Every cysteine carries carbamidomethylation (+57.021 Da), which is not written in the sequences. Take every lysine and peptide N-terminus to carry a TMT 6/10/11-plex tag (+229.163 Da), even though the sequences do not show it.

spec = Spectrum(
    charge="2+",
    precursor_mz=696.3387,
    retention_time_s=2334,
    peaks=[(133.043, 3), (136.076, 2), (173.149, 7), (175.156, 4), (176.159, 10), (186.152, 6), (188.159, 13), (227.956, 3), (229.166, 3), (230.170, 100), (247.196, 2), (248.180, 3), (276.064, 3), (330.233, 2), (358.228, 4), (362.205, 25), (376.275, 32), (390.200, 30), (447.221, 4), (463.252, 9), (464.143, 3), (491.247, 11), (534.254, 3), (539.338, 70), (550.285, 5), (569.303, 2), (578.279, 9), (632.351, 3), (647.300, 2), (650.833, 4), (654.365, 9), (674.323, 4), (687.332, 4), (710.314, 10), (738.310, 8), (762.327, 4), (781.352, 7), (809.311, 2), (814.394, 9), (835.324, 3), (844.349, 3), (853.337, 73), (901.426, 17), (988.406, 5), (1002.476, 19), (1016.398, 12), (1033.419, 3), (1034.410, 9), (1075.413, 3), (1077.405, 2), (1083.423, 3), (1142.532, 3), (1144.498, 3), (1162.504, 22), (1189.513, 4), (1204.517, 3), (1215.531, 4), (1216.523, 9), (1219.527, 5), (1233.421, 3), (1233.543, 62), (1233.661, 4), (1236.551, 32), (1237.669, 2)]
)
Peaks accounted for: 376.28 is y1, 539.34 is y2, 654.37 is y3, 814.39 is y4, 901.43 is y5, 1002.48 is y6, 390.20 is b1, 491.25 is b2, 578.28 is b3, 738.31 is b4, 853.34 is b5, 1016.40 is b6, 835.32 is b5-18, 362.21 is a1, 463.25 is a2, 550.29 is a3, 710.31 is a4, 988.41 is a6, 687.33 is parent-18^2, 276.06 is int. CD, 464.14 is int. TSCD, 133.04 is C(cam) immonium, 136.08 is Y immonium, 230.17 is intact tag
Call: CTSCDYK
Estimated confidence: 0.99
Modifications: only the fixed ones; Molecular formula: C52[13C]8H96N12[15N]2O19S2; Mass error: +0.1 ppm; Taxon: Drosophila melanogaster; Neutral mass: 1390.663 Da; Residues the ladder does not order: none

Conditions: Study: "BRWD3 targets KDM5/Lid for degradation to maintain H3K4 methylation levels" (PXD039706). Material from Drosophila melanogaster was analysed. The sample: material: embryos; time: 18-24 h after egg laying; extract: anti-HA immunoprecipitation; mixed conditions: BRWD3-HA IP and Oregon-R control IP, 3 replicates each. Cleaved with trypsin. Precursors were fragmented using HCD; instrument: Orbitrap Fusion.